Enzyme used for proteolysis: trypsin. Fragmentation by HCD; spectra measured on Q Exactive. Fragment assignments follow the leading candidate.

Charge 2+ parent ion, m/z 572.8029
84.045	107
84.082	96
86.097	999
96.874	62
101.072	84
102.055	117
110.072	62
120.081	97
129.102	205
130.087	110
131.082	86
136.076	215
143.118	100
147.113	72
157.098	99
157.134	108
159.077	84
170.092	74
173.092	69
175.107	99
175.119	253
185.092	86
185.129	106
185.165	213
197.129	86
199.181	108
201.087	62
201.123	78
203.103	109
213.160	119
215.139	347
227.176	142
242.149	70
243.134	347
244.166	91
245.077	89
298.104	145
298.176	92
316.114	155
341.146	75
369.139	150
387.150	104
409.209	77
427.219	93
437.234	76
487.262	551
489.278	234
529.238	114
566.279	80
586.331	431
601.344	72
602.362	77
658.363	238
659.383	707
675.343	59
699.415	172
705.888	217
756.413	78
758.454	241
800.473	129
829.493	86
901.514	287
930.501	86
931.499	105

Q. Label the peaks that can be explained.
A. 84.045 immonium E-H2O | 86.097 immonium L/I | 102.055 a(1)+ | 175.119 y(1)+ | 242.149 internal AAV | 245.077 b(2)+ | 298.104 b(3)-H2O+ | 316.114 b(3)+ | 369.139 b(4)-H2O+ | 387.150 b(4)+ | 489.278 y(5)+ | 602.362 y(6)+ | 659.383 y(7)+ | 758.454 y(8)+ | 829.493 y(9)+

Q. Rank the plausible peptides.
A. EDAAVGIGSVAR (very strong)